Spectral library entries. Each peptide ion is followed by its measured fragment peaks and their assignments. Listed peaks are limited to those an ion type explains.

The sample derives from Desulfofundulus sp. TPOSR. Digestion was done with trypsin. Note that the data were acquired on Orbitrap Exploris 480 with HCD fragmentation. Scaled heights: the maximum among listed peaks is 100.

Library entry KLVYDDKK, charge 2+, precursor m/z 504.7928
101.11;7.1 a1
129.10;100.0 y1-H2O
130.09;11.6 y1-NH3
147.11;16.5 y1
185.17;8.7 internal-LV-CO
213.16;3.9 internal-LV
224.18;4.3 b2-H2O
242.19;4.9 b2
244.13;8.1 y4-H2O^2
275.21;22.3 y2
341.25;4.9 b3
390.24;7.6 y3
493.19;6.4 internal-VYDD
495.78;10.4 precursor-H2O^2
496.28;18.4 precursor-NH3^2
668.33;24.4 y5
734.37;20.0 b6
767.40;56.2 y6
862.47;11.9 b7
880.48;43.5 y7
Match probability: 99%

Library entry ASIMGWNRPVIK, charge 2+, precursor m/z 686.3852
129.10;15.9 y1-H2O
130.09;13.3 y1-NH3
147.11;27.2 y1
159.08;8.4 b2
254.15;52.1 b3-H2O
260.20;12.8 y2
272.16;24.9 b3
456.32;9.8 y4
485.29;9.6 y8^2
550.81;36.8 y9^2
607.35;23.9 y10^2
612.43;7.6 y5
650.86;13.5 y11^2
677.38;7.7 precursor-H2O^2
677.88;7.7 precursor-NH3^2
726.47;19.1 y6
912.54;19.5 y7
916.45;11.8 b8
952.54;10.6 y8-NH3
969.57;100.0 y8
1084.58;9.9 a10
1100.61;69.0 y9
1112.57;22.2 b10
1197.66;10.0 a11
1213.69;8.0 y10
1225.66;17.6 b11
Match probability: 99%

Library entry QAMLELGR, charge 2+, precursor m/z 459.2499
101.07;5.9 a1
104.05;24.8 M immonium
158.09;7.6 y1-NH3
172.11;15.6 a2
175.12;17.9 y1
182.09;24.1 b2-H2O
200.10;10.1 b2
232.14;13.0 y2
243.14;5.4 internal-LE
313.13;5.3 b3-H2O
314.12;14.0 b3-NH3
345.23;33.4 y3
427.20;4.8 b4-NH3
450.24;100.0 precursor-H2O^2
456.26;8.8 y4-H2O
474.27;60.5 y4
555.26;4.8 b5-H2O
587.35;50.4 y5
718.39;66.1 y6
789.43;16.1 y7
Match probability: 99%

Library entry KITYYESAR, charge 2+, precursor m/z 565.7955
101.11;5.6 a1
175.12;10.2 y1
214.19;3.3 a2
224.18;4.3 b2-H2O
242.19;6.1 b2
246.16;3.2 y2
333.19;4.7 y3
462.23;4.8 y4
557.29;8.8 precursor-NH3^2
625.30;19.0 y5
788.36;22.0 y6
885.44;3.5 b7
889.41;100.0 y7
1002.49;29.4 y8
Match probability: 90%